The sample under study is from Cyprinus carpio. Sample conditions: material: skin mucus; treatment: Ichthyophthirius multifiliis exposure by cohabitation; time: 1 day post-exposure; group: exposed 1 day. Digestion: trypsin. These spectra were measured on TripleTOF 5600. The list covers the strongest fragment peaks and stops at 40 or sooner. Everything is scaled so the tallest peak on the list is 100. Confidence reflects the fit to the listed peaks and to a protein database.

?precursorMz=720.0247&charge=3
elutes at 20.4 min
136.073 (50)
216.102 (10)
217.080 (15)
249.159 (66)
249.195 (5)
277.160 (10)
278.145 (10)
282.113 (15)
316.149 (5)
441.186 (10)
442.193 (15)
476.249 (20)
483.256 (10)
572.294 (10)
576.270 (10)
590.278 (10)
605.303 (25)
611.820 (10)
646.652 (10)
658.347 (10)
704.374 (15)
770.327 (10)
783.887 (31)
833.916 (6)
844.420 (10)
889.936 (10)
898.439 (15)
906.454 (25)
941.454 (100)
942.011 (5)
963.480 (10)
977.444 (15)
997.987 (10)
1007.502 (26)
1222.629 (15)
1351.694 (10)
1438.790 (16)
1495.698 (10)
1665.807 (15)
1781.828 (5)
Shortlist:
* YLSEVASGESKTTTVENSQK | confident, 99%
Theoretical neutral mass: 2157.0437 Da
Measured neutral mass: 2157.052 Da
Order not fixed by the main ion series: S3-E4, S7-G8, S10-K11, T13-E16, N17-K20
Ions assigned:
ion	m/z
immonium Y	136.07
SE internal	217.08
a2	249.16
b2	277.16
SEV internal	316.15
y4	476.25
y11++	611.82
y15++	783.89
b17-H2O++	889.94
y8	906.45
y18++	941.45
y19++	997.99
y9	1007.50
y11	1222.63
y12	1351.69
y14	1495.70
y16	1665.81